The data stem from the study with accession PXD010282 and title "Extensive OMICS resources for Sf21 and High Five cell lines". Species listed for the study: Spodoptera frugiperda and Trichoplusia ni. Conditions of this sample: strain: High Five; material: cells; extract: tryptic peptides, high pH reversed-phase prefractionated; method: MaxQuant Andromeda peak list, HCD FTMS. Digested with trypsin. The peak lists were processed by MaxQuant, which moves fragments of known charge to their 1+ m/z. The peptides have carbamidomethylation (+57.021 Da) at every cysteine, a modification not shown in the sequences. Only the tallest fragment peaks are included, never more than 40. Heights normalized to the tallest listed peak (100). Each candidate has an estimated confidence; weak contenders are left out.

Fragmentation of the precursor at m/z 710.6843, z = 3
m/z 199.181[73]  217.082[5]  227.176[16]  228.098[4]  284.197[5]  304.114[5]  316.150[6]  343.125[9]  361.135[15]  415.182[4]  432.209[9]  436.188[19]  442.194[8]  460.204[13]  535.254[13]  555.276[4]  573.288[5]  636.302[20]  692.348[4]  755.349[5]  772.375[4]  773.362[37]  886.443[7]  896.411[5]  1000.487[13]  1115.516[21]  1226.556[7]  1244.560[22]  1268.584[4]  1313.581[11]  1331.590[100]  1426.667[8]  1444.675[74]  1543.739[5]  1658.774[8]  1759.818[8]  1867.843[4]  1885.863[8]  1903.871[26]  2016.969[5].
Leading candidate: LIGSTDVLSEDNIHTVCEK
P(correct): 99%
Other candidates: none
Molecular formula: C89H148N24O34S
Calculated mass: 2129.0310 Da
Explained intensity: 88%
Species: Trichoplusia ni
Residues whose order the peaks leave open: C17-K19
Fragment assignments: y3 = 436.188; y4 = 535.254; y5 = 636.302; y6 = 773.362; y7 = 886.443; y8 = 1000.487; y9 = 1115.516; y10 = 1244.560; y11 = 1331.590; y12 = 1444.675; y13 = 1543.739; y13^2 = 772.375; y14 = 1658.774; y15 = 1759.818; y17 = 1903.871; y18 = 2016.969; b2 = 227.176; b3 = 284.197; y6-H2O = 755.349; y10-H2O = 1226.556; y11-H2O = 1313.581; y12-H2O = 1426.667; y17-H2O = 1885.863; a2 = 199.181; internal TD = 217.082; internal STD = 304.114; internal TDV = 316.150; internal GSTD = 361.135